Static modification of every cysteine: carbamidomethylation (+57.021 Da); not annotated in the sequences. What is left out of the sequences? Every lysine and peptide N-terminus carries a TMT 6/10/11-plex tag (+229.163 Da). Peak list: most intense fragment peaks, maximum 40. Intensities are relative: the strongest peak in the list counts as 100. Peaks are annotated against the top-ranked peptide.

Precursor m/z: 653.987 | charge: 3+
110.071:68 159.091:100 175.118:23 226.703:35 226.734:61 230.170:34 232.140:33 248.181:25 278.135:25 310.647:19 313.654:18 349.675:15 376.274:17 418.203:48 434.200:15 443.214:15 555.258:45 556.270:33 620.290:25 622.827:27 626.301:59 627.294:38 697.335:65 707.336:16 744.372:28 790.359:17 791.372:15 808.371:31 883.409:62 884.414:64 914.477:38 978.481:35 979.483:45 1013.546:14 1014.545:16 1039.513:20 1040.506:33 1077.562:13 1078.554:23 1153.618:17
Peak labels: 175.118: y1 +R | 232.140: y2 +G | 418.203: y4 +GE | 555.258: y5 +H | 278.135: y5++ | 626.301: y6 +A | 313.654: y6++ | 697.335: y7 +A | 883.409: y8 +W | 1039.513: y10 +GV | 620.290: b4 | 707.336: b5 +S | 808.371: b6 +T | 978.481: b8 +LG | 1077.562: b9 +V | 744.372: b6-CH4SO | 790.359: b6-H2O | 914.477: b8-CH4SO | 1013.546: b9-CH4SO | 791.372: b14-H2O++ | 884.414: b16-H2O++ | 110.071: Imm-H | 159.091: Imm-W | 230.170: tag ion | 556.270: y5 isotope | 627.294: y6 isotope | 1014.545: b9-CH4SO isotope
Candidates, best first:
1) GM(+15.99)EGSTLGVWAAHGEGR 0.99
Bond coverage: 12 of 16; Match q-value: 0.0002

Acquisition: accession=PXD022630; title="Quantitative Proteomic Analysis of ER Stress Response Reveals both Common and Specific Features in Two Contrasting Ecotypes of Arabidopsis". Sample: Arabidopsis thaliana. Experimental condition: material: whole seedlings. Digestion was done with trypsin. The mass spectrometer used was Q Exactive, with HCD as the fragmentation method.